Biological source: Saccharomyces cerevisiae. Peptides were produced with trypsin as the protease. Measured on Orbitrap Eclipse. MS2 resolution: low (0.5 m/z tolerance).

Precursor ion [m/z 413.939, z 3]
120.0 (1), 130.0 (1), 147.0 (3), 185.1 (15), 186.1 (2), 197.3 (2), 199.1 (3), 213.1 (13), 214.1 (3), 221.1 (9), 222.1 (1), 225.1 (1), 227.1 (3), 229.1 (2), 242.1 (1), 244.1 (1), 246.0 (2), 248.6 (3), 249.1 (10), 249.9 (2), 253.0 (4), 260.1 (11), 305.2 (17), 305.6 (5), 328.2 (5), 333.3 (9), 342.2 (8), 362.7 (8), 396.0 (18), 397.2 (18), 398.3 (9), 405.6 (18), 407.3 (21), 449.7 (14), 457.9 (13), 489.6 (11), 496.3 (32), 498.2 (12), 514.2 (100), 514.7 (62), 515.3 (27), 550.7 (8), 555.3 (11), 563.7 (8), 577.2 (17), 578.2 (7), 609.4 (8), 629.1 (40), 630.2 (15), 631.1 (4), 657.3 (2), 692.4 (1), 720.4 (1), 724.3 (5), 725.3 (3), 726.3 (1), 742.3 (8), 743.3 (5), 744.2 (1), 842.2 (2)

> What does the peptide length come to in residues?
It has 12 residues.

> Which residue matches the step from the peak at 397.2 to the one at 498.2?
Observed difference: 101.0. Matching residue: threonine (T). Residue mass: 101.0.

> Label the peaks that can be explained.
ion	m/z
y1 +K	147.0
y2 +I	260.1
y6	629.1
y7 +L	742.3
y9(2+) +AT	457.9
y10(2+) +L	514.2
y11(2+) +V	563.7
b2 +IV	213.1
b4 +LA	397.2
b5 +T	498.2
y7-H2O(2+)	362.7
a2	185.1
y11-NH3(2+) or y11-H2O(2+)	555.3
y6+i	630.2
y7+i	743.3

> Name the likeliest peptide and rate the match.
IVLATLSGKPIK (99%)

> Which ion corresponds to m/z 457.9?
m/z 457.9 = y9(2+); the last 9 residues (ATLSGKPIK), charge 2+.

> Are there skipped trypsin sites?
None present.